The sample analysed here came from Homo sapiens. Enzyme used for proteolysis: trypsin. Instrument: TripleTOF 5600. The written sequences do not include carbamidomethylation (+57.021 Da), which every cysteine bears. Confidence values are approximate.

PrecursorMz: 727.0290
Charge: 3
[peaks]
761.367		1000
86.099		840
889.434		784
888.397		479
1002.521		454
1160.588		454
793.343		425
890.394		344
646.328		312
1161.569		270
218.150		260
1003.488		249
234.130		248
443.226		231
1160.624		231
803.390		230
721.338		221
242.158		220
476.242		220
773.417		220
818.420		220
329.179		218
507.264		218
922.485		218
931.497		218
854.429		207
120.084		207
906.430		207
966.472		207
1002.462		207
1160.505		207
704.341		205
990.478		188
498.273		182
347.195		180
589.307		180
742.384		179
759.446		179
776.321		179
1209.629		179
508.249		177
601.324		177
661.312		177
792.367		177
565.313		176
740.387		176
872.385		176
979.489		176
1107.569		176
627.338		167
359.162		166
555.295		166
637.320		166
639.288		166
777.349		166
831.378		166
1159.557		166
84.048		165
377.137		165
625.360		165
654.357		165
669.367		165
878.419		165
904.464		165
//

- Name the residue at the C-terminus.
  Lysine, i.e. K.

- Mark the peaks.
  86.099: immonium L/I
120.084: immonium F
218.150: y2
329.179: y3-H2O
347.195: y3
476.242: y4
704.341: y6
761.367: y7
776.321: b7-NH3
793.343: b7
889.434: y8
906.430: b8
1002.521: y9
1159.557: b11-H2O
1160.588: y11

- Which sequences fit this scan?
  NFDSLESLISAIQGDIEEAK [99%]

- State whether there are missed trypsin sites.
  None present.

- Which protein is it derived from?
  Riboflavin kinase (RFK, Q969G6), residues 108 to 127.